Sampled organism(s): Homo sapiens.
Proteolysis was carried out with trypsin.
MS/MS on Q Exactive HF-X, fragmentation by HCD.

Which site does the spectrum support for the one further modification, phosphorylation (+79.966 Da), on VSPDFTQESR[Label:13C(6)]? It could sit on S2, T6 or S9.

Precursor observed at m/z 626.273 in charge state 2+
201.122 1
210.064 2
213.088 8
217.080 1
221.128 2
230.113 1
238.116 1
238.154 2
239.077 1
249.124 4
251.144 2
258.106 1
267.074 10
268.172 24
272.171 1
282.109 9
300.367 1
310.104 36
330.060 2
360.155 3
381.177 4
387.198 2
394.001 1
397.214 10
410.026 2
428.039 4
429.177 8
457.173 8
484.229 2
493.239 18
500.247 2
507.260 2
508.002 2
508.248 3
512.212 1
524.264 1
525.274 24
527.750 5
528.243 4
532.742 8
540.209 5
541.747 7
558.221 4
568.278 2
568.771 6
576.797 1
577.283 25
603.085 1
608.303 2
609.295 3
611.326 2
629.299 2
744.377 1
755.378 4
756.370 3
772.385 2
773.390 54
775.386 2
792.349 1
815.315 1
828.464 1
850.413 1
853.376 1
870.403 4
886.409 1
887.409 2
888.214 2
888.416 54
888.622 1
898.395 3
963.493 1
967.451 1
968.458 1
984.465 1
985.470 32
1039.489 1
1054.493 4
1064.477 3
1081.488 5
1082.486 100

The modification is on S2: VS[Phospho]PDFTQESR[Label:13C(6)]. y6+ at 773.390, y7+ at 888.416 and y8+ at 985.470 can be explained by S2 but not by T6. Supporting ion data: y6+ at 773.390, y7+ at 888.416 and y8+ at 985.470. Fit: S2, not S9.

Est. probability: 0.99
Ions assigned: y6+ 773.390 | y7+ 888.416 | y8+ 985.470 | parent-H3PO4++ 577.283 | y4+ 525.274 | y2+ 268.172 | y8++ 493.239 | y3+ 397.214 | b2+ 267.074 | int PD 213.088 | y9-H3PO4++ 527.750 | b5-H3PO4+ 528.243 | y7-H2O+ 870.403 | int FT 249.124 | y6-H2O+ 755.378 | y9-H3PO4+ 1054.493 | b4-H3PO4+ 381.177 | y4-NH3+ 508.248 | y6-NH3+ 756.370 | y5-NH3+ 609.295 | int PDF 360.155 | y8-H2O++ 484.229 | int FT-CO 221.128 | y2-NH3+ 251.144 | b6-H3PO4+ 629.299 | y6++ 387.198 | y4-H2O+ 507.260 | y8-H2O+ M+1 968.458 | y8-H2O+ 967.451 | int TQ 230.113 | a2+ 239.077